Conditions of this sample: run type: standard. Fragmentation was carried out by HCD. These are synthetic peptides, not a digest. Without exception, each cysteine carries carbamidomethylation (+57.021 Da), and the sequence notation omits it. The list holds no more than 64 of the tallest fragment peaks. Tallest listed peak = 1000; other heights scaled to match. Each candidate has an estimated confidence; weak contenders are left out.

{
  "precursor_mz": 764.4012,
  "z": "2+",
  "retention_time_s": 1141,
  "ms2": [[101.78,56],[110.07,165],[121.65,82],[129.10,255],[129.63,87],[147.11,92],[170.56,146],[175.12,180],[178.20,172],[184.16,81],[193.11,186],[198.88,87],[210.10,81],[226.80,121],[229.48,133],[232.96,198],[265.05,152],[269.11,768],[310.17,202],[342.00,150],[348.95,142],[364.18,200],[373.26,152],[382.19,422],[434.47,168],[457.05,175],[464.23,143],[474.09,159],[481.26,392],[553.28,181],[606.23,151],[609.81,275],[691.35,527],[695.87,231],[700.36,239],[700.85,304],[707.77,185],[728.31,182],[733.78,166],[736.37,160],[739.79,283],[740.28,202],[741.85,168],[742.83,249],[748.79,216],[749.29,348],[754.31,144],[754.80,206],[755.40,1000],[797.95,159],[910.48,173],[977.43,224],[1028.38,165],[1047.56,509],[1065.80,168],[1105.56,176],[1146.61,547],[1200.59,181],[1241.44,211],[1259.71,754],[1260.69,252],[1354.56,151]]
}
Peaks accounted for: 110.07: immonium H, 129.10: y1-18, 147.11: y1, 269.11: b2, 310.17: y2, 364.18: b3-18, 382.19: b3, 481.26: b4, 553.28: b9^2, 609.81: b10^2, 691.35: b11^2, 695.87: y11^2, 755.40: precursor-18^2, 910.48: y7, 977.43: b8, 1047.56: y8, 1105.56: b9, 1146.61: y9, 1259.71: y10
Call: HMIVHTEEKLYK
Confidence: firm
Modified residues: none
Cleavages seen: 9 of 11